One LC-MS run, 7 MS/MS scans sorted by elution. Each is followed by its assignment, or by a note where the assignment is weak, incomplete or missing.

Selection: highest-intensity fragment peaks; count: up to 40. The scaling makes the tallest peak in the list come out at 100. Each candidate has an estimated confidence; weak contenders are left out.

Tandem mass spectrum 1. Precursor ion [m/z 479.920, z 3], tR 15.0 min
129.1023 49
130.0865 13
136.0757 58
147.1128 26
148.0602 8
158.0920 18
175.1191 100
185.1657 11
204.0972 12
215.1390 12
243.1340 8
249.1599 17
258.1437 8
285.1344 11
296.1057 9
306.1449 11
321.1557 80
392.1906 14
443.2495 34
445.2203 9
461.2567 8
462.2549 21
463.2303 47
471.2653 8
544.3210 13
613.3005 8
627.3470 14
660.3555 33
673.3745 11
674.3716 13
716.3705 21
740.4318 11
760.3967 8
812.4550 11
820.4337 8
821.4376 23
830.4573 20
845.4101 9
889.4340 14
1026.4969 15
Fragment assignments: -
Match: no confident match

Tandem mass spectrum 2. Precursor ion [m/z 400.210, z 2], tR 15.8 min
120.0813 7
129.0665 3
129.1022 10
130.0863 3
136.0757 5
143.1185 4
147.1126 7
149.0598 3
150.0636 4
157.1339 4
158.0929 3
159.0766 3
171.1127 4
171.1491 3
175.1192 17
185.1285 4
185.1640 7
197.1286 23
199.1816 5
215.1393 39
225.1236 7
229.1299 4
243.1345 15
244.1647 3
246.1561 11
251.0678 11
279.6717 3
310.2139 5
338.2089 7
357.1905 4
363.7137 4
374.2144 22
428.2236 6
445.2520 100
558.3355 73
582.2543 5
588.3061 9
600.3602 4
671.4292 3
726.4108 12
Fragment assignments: -
Match: no confident match

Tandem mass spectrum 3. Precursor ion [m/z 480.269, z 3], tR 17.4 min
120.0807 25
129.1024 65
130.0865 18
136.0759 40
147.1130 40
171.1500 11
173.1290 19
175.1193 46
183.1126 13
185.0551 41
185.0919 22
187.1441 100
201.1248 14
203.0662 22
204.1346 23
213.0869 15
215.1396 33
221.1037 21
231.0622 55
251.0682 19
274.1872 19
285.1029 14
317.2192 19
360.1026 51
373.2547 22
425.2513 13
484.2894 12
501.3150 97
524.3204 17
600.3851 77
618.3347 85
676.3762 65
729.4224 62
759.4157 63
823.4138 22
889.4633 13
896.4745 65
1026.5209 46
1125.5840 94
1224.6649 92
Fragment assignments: -
Match: no confident match

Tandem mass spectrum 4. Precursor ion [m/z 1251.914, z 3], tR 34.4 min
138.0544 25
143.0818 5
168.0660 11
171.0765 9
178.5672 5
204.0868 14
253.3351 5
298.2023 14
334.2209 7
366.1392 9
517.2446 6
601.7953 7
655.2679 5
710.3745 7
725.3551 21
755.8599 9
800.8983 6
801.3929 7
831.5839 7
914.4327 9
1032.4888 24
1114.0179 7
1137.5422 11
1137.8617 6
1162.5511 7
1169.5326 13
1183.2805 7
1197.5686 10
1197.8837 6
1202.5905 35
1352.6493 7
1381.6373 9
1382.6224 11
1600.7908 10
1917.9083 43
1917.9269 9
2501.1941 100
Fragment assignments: -
Match: unknown

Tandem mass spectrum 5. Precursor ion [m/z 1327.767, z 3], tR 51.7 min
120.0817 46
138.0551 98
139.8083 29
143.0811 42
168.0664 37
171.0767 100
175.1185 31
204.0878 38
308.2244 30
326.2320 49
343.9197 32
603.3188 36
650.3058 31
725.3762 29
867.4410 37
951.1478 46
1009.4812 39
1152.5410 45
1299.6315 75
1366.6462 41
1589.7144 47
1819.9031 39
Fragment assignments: -
Match: not identified

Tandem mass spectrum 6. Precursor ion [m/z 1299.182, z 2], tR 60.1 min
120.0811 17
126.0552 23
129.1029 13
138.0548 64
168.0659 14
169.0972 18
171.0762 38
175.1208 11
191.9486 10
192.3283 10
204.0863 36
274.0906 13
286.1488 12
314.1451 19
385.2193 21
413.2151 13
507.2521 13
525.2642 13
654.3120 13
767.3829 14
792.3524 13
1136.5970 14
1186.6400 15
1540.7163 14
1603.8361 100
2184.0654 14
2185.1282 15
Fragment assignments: -
Match: no reliable match

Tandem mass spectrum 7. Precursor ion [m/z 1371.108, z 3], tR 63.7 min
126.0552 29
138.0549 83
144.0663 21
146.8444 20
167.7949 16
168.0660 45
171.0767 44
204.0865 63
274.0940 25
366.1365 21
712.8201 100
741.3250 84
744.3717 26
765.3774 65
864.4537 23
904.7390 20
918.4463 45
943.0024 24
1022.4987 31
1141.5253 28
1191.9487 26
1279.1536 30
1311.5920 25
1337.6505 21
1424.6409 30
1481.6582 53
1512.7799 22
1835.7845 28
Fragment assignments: -
Match: no confident match

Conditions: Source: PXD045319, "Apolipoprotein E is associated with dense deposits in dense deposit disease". Origin (species): Homo sapiens. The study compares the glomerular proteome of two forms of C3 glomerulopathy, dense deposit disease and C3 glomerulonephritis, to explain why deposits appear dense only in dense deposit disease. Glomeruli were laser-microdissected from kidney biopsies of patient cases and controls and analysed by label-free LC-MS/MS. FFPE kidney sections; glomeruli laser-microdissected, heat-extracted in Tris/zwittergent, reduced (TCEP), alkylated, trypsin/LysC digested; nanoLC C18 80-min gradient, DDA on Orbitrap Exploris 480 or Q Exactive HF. Experimental condition: material: laser-microdissected glomeruli (FFPE kidney biopsy). The digesting enzyme was trypsin.